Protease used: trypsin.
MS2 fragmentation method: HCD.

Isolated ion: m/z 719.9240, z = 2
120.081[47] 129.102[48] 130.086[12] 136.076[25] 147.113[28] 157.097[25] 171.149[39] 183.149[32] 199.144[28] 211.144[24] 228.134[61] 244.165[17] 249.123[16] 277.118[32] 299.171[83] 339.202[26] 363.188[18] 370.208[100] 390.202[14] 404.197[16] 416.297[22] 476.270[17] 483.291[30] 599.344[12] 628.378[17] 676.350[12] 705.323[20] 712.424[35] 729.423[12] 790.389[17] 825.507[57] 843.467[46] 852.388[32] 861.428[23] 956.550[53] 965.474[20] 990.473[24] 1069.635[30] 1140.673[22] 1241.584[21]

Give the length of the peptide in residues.
Length: 13 residues.

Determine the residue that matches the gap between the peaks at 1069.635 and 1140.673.
A gap of 71.038 fits alanine (A), residue mass 71.037.

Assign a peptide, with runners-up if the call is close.
(carb)-IAAAILNTPDLRK
Confidence: 0.90

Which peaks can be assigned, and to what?
370.208 is b4, 299.171 is b3, 228.134 is b2, 956.550 is y8, 129.102 is a1, 843.467 is y7, 1069.635 is y9, 483.291 is b5, 147.113 is y1, 157.097 is b1, 416.297 is y3, 1140.673 is y10, 628.378 is y5, 130.086 is y1-NH3, 729.423 is y6

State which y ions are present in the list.
y1, y3, y5, y6, y7, y8, y9 and y10.

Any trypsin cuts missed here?
missed=1; after R12.

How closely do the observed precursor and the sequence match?
Against the calculated m/z of 719.9225, the error is +2.1 ppm.